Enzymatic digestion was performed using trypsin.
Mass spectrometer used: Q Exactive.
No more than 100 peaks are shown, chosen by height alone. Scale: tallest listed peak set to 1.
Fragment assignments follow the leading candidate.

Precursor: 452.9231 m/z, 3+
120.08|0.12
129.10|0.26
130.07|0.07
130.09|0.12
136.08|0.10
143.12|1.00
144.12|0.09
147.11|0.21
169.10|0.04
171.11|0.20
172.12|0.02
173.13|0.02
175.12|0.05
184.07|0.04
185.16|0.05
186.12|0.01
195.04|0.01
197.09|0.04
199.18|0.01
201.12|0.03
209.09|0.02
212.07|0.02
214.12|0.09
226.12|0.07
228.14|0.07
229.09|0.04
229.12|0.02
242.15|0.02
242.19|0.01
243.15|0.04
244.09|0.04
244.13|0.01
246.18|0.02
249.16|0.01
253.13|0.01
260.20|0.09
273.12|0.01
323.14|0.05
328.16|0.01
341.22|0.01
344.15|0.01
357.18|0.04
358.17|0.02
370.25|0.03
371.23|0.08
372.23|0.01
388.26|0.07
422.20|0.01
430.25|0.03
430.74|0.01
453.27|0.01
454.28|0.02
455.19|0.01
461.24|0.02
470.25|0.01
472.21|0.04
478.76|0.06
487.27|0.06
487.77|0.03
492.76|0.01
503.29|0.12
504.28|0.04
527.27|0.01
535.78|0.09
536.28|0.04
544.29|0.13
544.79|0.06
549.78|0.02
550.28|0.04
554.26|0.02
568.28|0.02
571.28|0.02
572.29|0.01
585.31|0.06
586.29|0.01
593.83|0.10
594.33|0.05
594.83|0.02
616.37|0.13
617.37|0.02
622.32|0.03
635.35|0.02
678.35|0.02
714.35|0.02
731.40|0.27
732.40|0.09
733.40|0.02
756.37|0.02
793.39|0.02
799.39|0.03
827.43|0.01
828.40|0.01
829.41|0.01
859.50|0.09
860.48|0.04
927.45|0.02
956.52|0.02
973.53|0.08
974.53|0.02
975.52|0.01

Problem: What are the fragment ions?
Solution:
129.10,y1-H2O
130.09,y1-NH3
143.12,a2
144.12,a2 isotope
147.11,y1
171.11,b2
172.12,b2 isotope
186.12,VN-CO internal
201.12,DL-CO internal
214.12,VN internal
229.09,NN internal
229.12,DL internal
242.15,QL internal
242.19,a3
243.15,NK internal
244.09,DQ internal
244.13,KD internal
260.20,y2
328.16,VNN internal
344.15,DLD internal
357.18,LDQ internal
358.17,NKD internal
370.25,y3-H2O
371.23,y3-NH3
372.23,y3-NH3 isotope
388.26,y3
430.25,y7++
478.76,y8-NH3++
487.27,y8++
487.77,y8++ isotope
503.29,y4
504.28,y4 isotope
535.78,y9-NH3++
536.28,y9-NH3++ isotope
544.29,y9++
544.79,y9++ isotope
585.31,y10-NH3++
593.83,y10++
594.33,y10++ isotope
594.83,y10++ 2nd isotope
616.37,y5
617.37,y5 isotope
731.40,y6
732.40,y6 isotope
733.40,y6 2nd isotope
859.50,y7
956.52,y8-NH3
973.53,y8
974.53,y8 isotope

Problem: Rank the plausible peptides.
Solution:
- GLVNNKDLDQLK: 99%

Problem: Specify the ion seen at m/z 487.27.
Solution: The peak at m/z 487.27 is the ion y8++, which here means the last 8 residues (NKDLDQLK), charge 2+.

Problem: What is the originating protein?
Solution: Serine hydroxymethyltransferase 4 (SHM4, O23254), residues 436 to 447; number of other genes with the same peptide: 2.

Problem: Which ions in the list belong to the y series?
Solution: y1, y2, y3, y4, y5, y6, y7, y8, y9 and y10.

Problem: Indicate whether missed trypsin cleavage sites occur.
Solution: Missed after K6; count 1.